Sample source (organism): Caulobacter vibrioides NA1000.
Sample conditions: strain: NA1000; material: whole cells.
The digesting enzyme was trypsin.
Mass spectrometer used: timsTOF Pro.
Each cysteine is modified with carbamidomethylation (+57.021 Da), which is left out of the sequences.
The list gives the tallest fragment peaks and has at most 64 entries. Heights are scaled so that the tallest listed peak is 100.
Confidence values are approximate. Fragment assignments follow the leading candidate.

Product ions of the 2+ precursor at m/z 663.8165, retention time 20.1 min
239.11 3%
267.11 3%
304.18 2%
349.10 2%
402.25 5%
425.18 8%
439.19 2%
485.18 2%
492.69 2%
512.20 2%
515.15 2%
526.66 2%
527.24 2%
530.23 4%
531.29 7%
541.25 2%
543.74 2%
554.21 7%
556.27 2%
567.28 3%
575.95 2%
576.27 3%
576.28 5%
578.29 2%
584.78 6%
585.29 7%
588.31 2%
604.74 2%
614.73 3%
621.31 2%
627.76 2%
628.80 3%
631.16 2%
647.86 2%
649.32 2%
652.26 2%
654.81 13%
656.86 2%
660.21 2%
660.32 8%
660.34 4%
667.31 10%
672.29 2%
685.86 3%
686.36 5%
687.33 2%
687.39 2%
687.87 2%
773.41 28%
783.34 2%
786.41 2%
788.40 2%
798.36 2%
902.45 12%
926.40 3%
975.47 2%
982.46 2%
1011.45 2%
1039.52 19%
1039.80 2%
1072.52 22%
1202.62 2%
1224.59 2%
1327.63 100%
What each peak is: 402.25 = y4 | 531.29 = y5 +E | 660.34 = y6 +E | 773.41 = y7 +I | 902.45 = y8 +Q[Deamidated] | 1039.52 = y9 +H | 584.78 = y10++ +E | 425.18 = b4 | 554.21 = b5 +Q[Deamidated] | 667.31 = b6 +I | 576.27 = y10-NH3++ | 654.81 = prec-H2O++ | 585.29 = y10++ M+1
Peptide: SAEHQ[Deamidated]IEEVGAR
ID confidence: confident
PTMs: deamidation on Q5
Molecular formula: C54H87N17O22
Intensity explained: 35%
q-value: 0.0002
From protein: Ketol-acid reductoisomerase (NADP(+)) (ilvC, B8GXW2)
Position in protein: 309-320
Protein's organism: Caulobacter vibrioides
Residues whose order the peaks leave open: S1-A2, V9-R12